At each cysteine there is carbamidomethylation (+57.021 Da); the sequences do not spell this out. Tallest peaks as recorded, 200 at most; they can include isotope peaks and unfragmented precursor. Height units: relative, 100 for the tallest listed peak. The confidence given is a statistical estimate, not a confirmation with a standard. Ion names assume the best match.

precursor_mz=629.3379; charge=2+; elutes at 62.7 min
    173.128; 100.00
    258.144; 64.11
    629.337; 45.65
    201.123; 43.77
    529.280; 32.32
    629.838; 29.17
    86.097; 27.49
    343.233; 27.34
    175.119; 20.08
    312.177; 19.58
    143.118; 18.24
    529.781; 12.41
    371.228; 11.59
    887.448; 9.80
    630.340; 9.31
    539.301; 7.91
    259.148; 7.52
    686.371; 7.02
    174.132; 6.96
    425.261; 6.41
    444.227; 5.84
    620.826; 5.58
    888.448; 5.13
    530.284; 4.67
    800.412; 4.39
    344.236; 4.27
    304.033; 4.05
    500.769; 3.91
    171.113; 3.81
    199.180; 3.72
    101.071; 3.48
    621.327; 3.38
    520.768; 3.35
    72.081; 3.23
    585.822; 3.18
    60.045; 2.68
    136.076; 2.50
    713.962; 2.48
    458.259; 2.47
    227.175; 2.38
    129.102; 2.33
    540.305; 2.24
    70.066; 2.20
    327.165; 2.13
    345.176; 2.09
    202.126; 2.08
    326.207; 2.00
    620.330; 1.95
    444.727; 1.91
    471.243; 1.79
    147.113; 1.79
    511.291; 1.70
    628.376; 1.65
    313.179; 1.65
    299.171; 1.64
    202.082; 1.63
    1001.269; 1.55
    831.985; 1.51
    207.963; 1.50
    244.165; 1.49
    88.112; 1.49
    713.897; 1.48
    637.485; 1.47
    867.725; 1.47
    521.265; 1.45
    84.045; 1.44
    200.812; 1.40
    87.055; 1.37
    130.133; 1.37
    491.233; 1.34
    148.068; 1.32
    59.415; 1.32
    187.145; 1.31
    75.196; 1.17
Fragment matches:
175.12  y1 +R
312.18  y2 +H
425.26  y3 +I
539.30  y4 +N
686.37  y5 +F
800.41  y6 +N
887.45  y7 +S
444.23  y7++
500.77  y8++ +I
529.28  y9++ +G
585.82  y10++ +I
201.12  b2 +SI
258.14  b3 +G
371.23  b4 +I
458.26  b5 +S
520.77  y9-NH3++
60.05  a1
173.13  a2
343.23  a4
620.33  p-H2O++
620.83  p-NH3++
629.34  p++
143.12  internal-IG-CO
171.11  internal-IG
202.08  internal-SN
86.10  imm(L/I)
87.06  imm(N)
174.13  a2 isotope
202.13  b2 isotope
259.15  b3 isotope
313.18  y2 isotope
344.24  a4 isotope
444.73  y7++ isotope
521.27  y9-NH3++ isotope
529.78  y9++ isotope
530.28  y9++ 2nd isotope
540.31  y4 isotope
621.33  p-NH3++ isotope
629.84  p++ isotope
630.34  p++ 2nd isotope
888.45  y7 isotope
Top candidate: SIGISNFNIHR, probability 99%
Molecular formula: C55H88N18O16; Protein match: Alcohol dehydrogenase (NADP ) (CNAG_01896, J9VUF9); Precursor neutral mass: 1256.661 Da

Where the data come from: Sample source (organism): Cryptococcus neoformans VNI. Recorded for this sample: strain: clinical isolate 2807 (VNI); material: cytoplasmic protein extract of yeast cells; medium: minimal medium. Peptides were generated by digestion with trypsin. Data were collected on Q Exactive HF.